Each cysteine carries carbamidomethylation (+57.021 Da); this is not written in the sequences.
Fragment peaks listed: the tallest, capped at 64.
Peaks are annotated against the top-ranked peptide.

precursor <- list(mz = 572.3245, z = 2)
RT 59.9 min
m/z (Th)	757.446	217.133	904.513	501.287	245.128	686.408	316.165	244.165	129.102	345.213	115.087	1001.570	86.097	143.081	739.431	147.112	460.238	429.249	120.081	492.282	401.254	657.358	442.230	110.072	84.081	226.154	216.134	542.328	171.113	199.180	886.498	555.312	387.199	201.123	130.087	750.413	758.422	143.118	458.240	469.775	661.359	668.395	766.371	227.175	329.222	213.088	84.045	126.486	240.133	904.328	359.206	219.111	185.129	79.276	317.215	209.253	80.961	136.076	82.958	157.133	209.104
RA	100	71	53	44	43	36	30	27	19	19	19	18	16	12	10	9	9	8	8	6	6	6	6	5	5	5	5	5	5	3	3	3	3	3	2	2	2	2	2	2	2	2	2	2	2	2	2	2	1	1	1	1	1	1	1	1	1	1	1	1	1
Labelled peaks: y1 = 147.112, y2 = 244.165, y3 = 345.213, y4 = 460.238, y6 = 686.408, y7 = 757.446, y8 = 904.513, y9 = 1001.570, y9(2+) = 501.287, b2 = 143.081, b3 = 240.133, b4 = 387.199, b5 = 458.240, y1-18 = 129.102, y1-17 = 130.087, y2-18 = 226.154, y4-18 = 442.230, y5-18 = 555.312, y6-18 = 668.395, y7-18 = 739.431, y8-18 = 886.498, y9-18(2+) = 492.282, a2 = 115.087, a4 = 359.206, internal-AL-28 = 157.133, internal-AL = 185.129, internal-LL-28 = 199.180, internal-PF-28 = 217.133, internal-FA = 219.111, internal-LL = 227.175, internal-PF = 245.128, internal-APF = 316.165, internal-PFAL = 429.249, internal-PFALLD = 657.358, K-17 immonium = 84.081, L/I immonium = 86.097, F immonium = 120.081
Rank 1: AAPFALLDTPK (confidence 0.99)
PTMs: none; Formula: C54H86N12O15; Calculated mass: 1142.6336 Da; Precursor mass error: +0.8 ppm; Share of listed intensity explained: 91%; Backbone bonds with an ion: 8 of 10; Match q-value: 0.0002; Species: Sordaria macrospora; Measured neutral mass: 1142.634 Da; Specificity: one end was not made by the enzyme; Order not fixed by the main ion series: none

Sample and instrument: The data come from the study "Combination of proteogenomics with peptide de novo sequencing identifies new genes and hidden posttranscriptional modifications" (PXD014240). The origin of the sample is Sordaria macrospora. Recorded for this sample: strain: R19027 (wild type); genotype: wild type; genome: PRJNA391581; material: mycelium; time: 7 days; medium: BMM liquid medium; method: trypsin digestion, pH 8. Peptides were generated by digestion with trypsin.